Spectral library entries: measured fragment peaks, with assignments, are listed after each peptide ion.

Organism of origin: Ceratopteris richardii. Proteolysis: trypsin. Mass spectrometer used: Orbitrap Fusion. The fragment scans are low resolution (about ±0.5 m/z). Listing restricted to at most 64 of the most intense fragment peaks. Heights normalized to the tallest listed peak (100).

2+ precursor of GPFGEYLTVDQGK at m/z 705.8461
284.09 Th / 12 b_3-H2O
327.24 Th / 10
332.17 Th / 11 y_3
355.28 Th / 15
361.20 Th / 23
447.26 Th / 44 y_4
460.26 Th / 11 a_5
470.29 Th / 19
471.33 Th / 13
488.24 Th / 23 b_5
518.32 Th / 24
546.33 Th / 26 y_5
547.37 Th / 16
601.37 Th / 14
619.40 Th / 11
620.52 Th / 61
629.02 Th / 17 y_11^2
633.36 Th / 13
639.15 Th / 15
647.32 Th / 81 y_6
648.27 Th / 17 y_6 13C
651.25 Th / 24 b_6
656.00 Th / 13
662.29 Th / 25
663.37 Th / 10
677.42 Th / 11 y_12^2
687.72 Th / 12
688.50 Th / 23
693.87 Th / 24
696.64 Th / 100 precursor-H2O^2
697.47 Th / 26
746.40 Th / 14 b_7-H2O
760.40 Th / 57 y_7
761.35 Th / 21 y_7 13C
764.38 Th / 25 b_7
791.43 Th / 28
792.44 Th / 17
810.47 Th / 15
847.45 Th / 11 b_8-H2O
865.43 Th / 9 b_8
892.39 Th / 72
893.42 Th / 49
894.46 Th / 11
923.47 Th / 96 y_8
924.53 Th / 38 y_8 13C
934.66 Th / 13
937.45 Th / 13
938.38 Th / 16
946.52 Th / 25 b_9-H2O
964.48 Th / 21 b_9
1031.46 Th / 12
1032.46 Th / 13
1052.51 Th / 34 y_9
1053.43 Th / 12 y_9 13C
1055.49 Th / 74
1056.50 Th / 73
1057.46 Th / 18
1079.46 Th / 28 b_10
1109.52 Th / 55 y_10
1110.46 Th / 23 y_10 13C
1126.55 Th / 30
1127.53 Th / 30
1239.55 Th / 12 y_11-NH3
1256.57 Th / 22 y_11
Confidence in the match: almost certain, 99%